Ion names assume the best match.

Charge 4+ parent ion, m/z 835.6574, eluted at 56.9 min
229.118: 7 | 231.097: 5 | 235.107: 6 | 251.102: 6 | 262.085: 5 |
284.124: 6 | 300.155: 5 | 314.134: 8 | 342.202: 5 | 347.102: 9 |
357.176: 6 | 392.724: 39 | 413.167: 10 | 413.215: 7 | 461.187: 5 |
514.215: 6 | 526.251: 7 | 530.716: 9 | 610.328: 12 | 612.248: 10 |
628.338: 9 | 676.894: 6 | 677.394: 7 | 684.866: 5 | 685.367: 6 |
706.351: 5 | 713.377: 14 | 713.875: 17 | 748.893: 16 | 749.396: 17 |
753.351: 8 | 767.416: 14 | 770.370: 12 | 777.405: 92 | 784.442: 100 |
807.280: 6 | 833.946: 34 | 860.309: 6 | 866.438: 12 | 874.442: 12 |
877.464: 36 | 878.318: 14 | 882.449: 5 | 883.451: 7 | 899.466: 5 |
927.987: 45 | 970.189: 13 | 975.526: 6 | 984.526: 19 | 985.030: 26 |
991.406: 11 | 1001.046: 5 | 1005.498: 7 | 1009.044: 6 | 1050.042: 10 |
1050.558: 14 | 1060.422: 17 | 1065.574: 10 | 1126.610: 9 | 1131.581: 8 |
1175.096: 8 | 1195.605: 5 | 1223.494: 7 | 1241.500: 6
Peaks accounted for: 784.442 = y6, 392.724 = y6(2+), 899.466 = y7, 684.866 = y12(2+), 713.377 = y13(2+), 748.893 = y14(2+), 777.405 = y15(2+), 833.946 = y16(2+), 877.464 = y17(2+), 927.987 = y18(2+), 984.526 = y19(2+), 1050.042 = y20(2+), 1131.581 = y21(2+), 1175.096 = y22(2+), 883.451 = y25(3+), 461.187 = b4, 807.280 = b7, 878.318 = b8, 991.406 = b9, 1241.500 = b11, 767.416 = y6-NH3, 882.449 = y7-NH3, 1195.605 = y10-NH3, 975.526 = y19-H2O(2+), 314.134 = b3-H2O, 514.215 = b5-H2O, 860.309 = b8-H2O, 1060.422 = b10-H2O, 1223.494 = b11-H2O, 231.097 = int. TE, 251.102 = int. SY, 300.155 = int. DAI, 347.102 = int. AC[Carbamidomethyl]D, 357.176 = int. NEI, 610.328 = int. PNEIR, 685.367 = y12(2+) iso1, 713.875 = y13(2+) iso1, 749.396 = y14(2+) iso1, 985.030 = y19(2+) iso1
Likeliest peptide: TTEEAC[Carbamidomethyl]DAISYMLTSIGAGGVAIEDPNEIRR - fairly high
Modifications: carbamidomethylation on C6
Chemical formula: C139H227N39O52S2
Calculated mass: 3338.5759 Da
Error: +7.4 ppm
Matched intensity: 76%
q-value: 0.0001
Protein: Ribosomal protein L11 methyltransferase (prmA, A3DF23)
Residues: 10-40
Organism: Acetivibrio thermocellus
Observed mass: 3338.600 Da
Order taken from the database: T1-E4, A5-C6, G20-E24, P26-R31

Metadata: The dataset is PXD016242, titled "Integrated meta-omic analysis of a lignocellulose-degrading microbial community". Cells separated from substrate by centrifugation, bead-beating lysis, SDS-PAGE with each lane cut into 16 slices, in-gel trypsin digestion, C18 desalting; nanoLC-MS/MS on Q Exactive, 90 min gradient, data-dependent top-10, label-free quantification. The sample: organism: SEM1b microbial consortium (Ruminiclostridium thermocellum, Coprothermobacter proteolyticus, Methanothermobacter thermautotrophicus and others); material: cells from culture; medium: spruce cellulose medium; time: 13 h. Enzyme: trypsin. For these measurements the instrument was Q Exactive and fragmentation was done by HCD.